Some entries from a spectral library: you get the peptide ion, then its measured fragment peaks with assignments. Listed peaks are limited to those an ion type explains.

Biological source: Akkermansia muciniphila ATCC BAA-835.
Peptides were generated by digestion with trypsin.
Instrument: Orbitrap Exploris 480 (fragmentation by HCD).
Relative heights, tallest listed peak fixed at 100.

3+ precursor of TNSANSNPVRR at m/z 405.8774
175.119, 44 y1
216.098, 13 b2
364.712, 13 y6(2+)
421.732, 43 y7(2+)
457.252, 49 y8(2+)
491.765, 8 y9-H2O(2+)
500.768, 100 y9(2+)
510.316, 16 y4-NH3
549.273, 54 y10-NH3(2+)
557.789, 34 y10(2+)
Confidence: confident, 99%

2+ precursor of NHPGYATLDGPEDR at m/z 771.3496
102.055, 8 E immonium
110.071, 13 H immonium
175.118, 9 y1
199.108, 17 PE-CO internal
224.114, 14 a2
227.103, 28 PE internal
235.083, 44 b2-NH3
252.109, 95 b2
573.263, 48 y5
645.802, 21 y12(2+)
688.290, 6 y6
902.431, 10 y8
969.448, 6 b9
973.462, 9 y9
1193.558, 7 y11
1290.596, 100 y12
Confidence: probable, 90%